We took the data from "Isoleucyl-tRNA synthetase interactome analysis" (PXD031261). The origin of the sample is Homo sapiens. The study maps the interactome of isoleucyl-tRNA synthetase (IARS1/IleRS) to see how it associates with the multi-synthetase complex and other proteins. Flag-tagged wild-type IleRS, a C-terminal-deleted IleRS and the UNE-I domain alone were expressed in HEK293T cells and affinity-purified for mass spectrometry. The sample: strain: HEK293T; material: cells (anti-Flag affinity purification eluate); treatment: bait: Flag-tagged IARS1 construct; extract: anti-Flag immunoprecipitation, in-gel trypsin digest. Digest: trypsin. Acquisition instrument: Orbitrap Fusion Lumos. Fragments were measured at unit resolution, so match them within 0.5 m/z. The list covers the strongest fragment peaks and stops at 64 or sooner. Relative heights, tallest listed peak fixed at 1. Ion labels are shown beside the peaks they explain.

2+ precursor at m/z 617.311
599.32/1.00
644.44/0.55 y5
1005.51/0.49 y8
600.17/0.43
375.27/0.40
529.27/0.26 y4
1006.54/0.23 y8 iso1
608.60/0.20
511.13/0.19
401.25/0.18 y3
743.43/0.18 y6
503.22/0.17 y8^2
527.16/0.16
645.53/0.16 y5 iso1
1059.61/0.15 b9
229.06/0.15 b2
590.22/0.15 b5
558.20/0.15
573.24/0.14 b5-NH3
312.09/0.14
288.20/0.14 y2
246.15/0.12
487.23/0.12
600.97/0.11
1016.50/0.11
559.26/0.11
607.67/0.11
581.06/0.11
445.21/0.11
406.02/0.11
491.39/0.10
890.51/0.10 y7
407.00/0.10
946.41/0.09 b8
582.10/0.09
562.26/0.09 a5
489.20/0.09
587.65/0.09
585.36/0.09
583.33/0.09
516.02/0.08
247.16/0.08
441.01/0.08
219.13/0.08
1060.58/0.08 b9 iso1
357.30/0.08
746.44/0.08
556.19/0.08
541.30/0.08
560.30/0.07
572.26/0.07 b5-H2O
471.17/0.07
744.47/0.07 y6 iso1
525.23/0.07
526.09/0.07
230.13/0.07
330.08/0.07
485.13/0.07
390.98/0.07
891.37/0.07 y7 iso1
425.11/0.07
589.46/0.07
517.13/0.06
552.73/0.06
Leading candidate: VEN[Deamidated]M[Oxidation]VDQLLR, 99%
PTMs: deamidation on N3 and oxidation on M4
Elemental formula: C51H88N14O19S
Bond coverage: 8 of 9
Protein: Isoleucine--tRNA ligase, cytoplasmic (IARS1, P41252)
Species: Homo sapiens
Precursor neutral mass: 1232.607 Da
Residues whose order the peaks leave open: V1-E2